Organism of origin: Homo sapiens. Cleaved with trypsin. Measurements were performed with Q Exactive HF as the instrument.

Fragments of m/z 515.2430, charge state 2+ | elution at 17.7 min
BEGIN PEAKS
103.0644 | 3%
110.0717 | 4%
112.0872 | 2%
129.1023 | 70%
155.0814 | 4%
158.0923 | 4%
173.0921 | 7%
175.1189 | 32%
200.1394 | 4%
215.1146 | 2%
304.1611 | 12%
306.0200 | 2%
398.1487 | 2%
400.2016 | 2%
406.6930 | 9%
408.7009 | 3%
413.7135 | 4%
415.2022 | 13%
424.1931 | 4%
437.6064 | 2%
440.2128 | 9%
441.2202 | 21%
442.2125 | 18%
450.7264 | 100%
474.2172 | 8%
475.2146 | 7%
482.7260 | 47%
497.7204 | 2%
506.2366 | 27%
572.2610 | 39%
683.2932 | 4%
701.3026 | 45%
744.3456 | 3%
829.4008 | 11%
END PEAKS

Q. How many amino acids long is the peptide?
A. 8 residues long.

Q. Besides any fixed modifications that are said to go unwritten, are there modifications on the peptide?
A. No, there is none to report.

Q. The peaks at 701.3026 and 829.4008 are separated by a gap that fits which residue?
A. The spacing of 128.0982 matches lysine (K), whose residue mass is 128.0950.

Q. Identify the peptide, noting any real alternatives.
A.
* EAKEMHER, 0.99

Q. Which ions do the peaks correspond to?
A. 110.0717 imm(H), 112.0872 imm(R-NH3), 158.0923 y1-NH3+, 173.0921 a2+, 175.1189 y1+, 200.1394 AK internal, 304.1611 y2+, 398.1487 EMH internal, 406.6930 y6-NH3++, 415.2022 y6++, 424.1931 y3-NH3+, 440.2128 b4-H2O+, 441.2202 y3+, 442.2125 y7-NH3++, 450.7264 y7++, 506.2366 precursor-H2O++, 572.2610 y4+, 683.2932 y5-H2O+, 701.3026 y5+, 829.4008 y6+

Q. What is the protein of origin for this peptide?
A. DnaJ homolog subfamily C member 8 (DNAJC8, O75937), residues 181 to 188.

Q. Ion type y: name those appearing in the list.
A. y1, y2, y3, y4, y5, y6 and y7.